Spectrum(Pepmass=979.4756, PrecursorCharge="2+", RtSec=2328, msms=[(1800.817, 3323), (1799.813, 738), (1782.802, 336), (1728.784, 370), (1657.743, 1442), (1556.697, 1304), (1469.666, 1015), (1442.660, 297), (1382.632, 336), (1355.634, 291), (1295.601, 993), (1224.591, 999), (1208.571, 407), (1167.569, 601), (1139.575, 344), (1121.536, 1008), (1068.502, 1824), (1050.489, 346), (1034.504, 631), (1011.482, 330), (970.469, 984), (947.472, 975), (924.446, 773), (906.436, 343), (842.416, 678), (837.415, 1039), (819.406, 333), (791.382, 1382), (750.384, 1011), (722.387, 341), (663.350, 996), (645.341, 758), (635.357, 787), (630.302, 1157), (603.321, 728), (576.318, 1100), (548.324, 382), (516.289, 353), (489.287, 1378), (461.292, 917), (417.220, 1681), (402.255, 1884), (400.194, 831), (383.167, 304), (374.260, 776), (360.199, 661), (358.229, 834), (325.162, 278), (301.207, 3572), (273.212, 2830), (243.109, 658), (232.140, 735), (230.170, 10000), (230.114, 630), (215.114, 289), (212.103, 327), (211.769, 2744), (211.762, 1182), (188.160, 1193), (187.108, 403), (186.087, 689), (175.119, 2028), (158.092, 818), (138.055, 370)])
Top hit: [+229.1629]-ATSSSSSSSGVGMSVGQGR (very strong)
Mods: a TMT 6/10/11-plex tag on the N-terminus; Error: -0.4 ppm; Cleavages seen: 18 of 18
Assigned peaks: 175.12 y1 | 232.14 y2 | 360.20 y3 | 417.22 y4 | 516.29 y5 | 603.32 y6 | 791.38 y8 | 947.47 y10 | 1034.50 y11 | 1121.54 y12 | 1208.57 y13 | 1295.60 y14 | 1382.63 y15 | 1469.67 y16 | 1556.70 y17 | 1657.74 y18 | 301.21 b1 | 402.26 b2 | 489.29 b3 | 576.32 b4 | 663.35 b5 | 750.38 b6 | 837.42 b7 | 924.45 b8 | 1011.48 b9 | 1068.50 b10 | 1167.57 b11 | 1224.59 b12 | 1355.63 b13 | 1442.66 b14 | 158.09 y1-NH3 | 215.11 y2-NH3 | 400.19 y4-NH3 | 645.34 b5-H2O | 819.41 b7-H2O | 906.44 b8-H2O | 1050.49 b10-H2O | 273.21 a1 | 374.26 a2 | 461.29 a3 | 548.32 a4 | 635.36 a5 | 722.39 a6 | 1139.58 a11 | 970.47 p-H2O^2+ | 186.09 internal GQ | 187.11 internal SV | 243.11 internal GQG | 230.17 cleaved tag

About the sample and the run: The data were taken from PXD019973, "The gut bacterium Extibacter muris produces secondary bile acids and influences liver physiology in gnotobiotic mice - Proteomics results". Organism: Mus musculus. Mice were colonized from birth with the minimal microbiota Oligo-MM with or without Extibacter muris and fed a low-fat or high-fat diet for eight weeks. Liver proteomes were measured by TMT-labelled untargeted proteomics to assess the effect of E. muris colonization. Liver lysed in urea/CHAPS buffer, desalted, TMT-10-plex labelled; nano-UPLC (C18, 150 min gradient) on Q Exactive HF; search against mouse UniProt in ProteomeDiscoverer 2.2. The sample: material: liver. The proteins had been digested by trypsin. Measurements were performed with Q Exactive HF as the instrument.